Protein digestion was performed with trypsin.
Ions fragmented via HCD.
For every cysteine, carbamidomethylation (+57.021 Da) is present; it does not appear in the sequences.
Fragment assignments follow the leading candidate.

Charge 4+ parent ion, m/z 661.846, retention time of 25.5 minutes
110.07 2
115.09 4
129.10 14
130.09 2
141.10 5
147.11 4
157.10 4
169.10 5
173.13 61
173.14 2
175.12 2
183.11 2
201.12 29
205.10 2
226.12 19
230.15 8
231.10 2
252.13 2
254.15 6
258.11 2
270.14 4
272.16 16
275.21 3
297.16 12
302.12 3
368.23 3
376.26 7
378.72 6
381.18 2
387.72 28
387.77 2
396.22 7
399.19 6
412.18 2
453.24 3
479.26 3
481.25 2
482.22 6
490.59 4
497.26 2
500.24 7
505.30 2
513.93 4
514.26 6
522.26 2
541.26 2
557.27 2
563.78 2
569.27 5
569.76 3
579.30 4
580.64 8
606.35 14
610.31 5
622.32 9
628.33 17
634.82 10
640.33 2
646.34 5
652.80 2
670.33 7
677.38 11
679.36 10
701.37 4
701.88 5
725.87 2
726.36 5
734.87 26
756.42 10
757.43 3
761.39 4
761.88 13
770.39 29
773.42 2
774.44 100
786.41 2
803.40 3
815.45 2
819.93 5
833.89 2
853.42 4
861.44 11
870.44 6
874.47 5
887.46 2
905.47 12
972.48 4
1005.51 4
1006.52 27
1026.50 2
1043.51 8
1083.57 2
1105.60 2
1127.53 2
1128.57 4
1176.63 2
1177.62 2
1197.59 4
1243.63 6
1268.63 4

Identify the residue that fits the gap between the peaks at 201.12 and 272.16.
With a residue mass of 71.04, alanine (A) matches the gap of 71.04.

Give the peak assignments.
{"y1 +K": 147.11, "y2 +K": 275.21, "y3 +T": 376.26, "y4 +E": 505.30, "y5 +T": 606.35, "y6 +A": 677.38, "y7 +P": 774.44, "y7^2": 387.72, "y8 +M": 905.47, "y8^2": 453.24, "y9 +T": 1006.52, "y10 +V": 1105.60, "y11 +A": 1176.63, "y13^2 +PQ": 701.37, "b2 +SL": 201.12, "b3 +A": 272.16, "b8": 815.45, "b12": 1243.63, "b12^2": 622.32, "b14^2 +PQ": 734.87, "b15^2 +A": 770.39, "b15^3": 513.93, "b16^2 +V": 819.93, "b17^3 +T": 580.64, "y1-H2O": 129.10, "y1-NH3": 130.09, "y7-H2O": 756.42, "y7-H2O^2": 378.72, "y8-H2O": 887.46, "b2-H2O": 183.11, "b3-H2O": 254.15, "b6-H2O": 541.26, "b7-NH3": 670.33, "b14-H2O^2": 725.87, "b14-NH3^2": 726.36, "b15-H2O^2": 761.39, "b15-NH3^2": 761.88, "b17-H2O^2": 861.44, "a2": 173.13, "internal PA-CO": 141.10, "internal PA": 169.10, "internal PQ": 226.12, "internal TK": 230.15, "internal TE": 231.10, "internal PAT-H2O": 252.13, "internal AAD": 258.11, "internal PAT": 270.14, "internal PQA": 297.16, "internal PQAV": 396.22, "internal PATE": 399.19, "internal ADPQ": 412.18, "internal PATET": 500.24, "internal PATETK": 628.33, "b15^3 13C": 514.26, "y13^2 13C": 701.88}

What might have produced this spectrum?
SLAADTKKQNADPQAVTMPATETKK, probability 99%

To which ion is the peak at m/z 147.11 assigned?
The ion y1 accounts for m/z 147.11: the last residue (K), charge 1+.